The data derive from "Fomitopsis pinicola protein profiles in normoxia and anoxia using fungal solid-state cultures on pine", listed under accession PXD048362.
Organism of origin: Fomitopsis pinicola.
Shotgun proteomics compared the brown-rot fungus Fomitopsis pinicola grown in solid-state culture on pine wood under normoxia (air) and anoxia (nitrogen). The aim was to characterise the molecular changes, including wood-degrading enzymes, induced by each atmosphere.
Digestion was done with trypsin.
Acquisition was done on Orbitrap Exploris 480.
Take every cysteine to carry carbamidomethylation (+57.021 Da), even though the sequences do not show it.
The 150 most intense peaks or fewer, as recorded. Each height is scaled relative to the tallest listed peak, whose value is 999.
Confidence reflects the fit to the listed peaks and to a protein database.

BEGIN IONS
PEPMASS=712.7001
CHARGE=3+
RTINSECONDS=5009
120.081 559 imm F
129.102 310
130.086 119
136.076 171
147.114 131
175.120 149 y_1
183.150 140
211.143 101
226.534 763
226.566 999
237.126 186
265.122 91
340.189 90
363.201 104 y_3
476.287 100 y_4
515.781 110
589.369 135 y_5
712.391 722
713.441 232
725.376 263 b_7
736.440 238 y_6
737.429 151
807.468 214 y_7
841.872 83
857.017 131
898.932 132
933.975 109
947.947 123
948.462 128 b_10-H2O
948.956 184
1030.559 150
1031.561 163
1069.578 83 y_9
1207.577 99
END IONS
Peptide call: AIAHFNAPGSTDFAFLLSTR
How sure: strong
Modified residues: none; Elemental formula: C98H146N26O28; Calculated mass: 2135.0800 Da; Precursor mass error: -0.7 ppm; Share of listed intensity explained: 26%; Neutral mass: 2135.078 Da